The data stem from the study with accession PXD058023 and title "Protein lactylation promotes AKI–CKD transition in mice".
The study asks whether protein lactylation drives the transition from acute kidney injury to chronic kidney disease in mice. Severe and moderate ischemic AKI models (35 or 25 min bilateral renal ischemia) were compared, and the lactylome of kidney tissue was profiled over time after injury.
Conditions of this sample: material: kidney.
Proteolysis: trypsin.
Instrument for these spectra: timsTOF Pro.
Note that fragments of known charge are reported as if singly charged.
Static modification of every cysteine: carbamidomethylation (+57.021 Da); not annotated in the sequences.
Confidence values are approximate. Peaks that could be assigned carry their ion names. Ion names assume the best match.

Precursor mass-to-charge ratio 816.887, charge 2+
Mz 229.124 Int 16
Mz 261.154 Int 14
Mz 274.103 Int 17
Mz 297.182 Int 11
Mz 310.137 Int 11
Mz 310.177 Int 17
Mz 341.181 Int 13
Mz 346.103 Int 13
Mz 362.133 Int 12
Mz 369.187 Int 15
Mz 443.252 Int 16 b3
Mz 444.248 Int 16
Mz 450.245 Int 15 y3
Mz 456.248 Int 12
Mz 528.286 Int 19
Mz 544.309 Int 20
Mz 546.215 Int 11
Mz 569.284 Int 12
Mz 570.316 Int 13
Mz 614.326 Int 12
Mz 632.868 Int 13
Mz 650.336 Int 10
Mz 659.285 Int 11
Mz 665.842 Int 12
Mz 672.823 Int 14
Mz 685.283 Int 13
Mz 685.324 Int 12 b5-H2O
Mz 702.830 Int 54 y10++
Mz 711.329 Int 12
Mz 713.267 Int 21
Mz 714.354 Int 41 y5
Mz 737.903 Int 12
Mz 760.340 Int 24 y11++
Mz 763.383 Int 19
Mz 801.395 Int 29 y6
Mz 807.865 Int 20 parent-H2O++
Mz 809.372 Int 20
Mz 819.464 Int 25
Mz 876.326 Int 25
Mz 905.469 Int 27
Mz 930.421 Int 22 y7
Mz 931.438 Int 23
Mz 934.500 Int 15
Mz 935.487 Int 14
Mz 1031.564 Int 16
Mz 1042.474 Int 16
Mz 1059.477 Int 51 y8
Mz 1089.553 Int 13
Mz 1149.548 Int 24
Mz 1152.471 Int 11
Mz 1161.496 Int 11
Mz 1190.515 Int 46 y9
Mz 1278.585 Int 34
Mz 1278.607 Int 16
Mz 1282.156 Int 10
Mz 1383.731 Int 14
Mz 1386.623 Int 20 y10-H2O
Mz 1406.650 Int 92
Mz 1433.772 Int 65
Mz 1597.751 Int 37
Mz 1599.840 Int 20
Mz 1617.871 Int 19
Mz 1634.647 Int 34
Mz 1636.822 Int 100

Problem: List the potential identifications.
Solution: LDK(hib)MEESYTFQR (0.90)

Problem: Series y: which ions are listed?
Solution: y3, y5, y6, y7, y8, y9, y10 and y11.

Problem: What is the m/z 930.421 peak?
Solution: That's y7 at m/z 930.421, in other words the last 7 residues (ESYTFQR), charge 1+.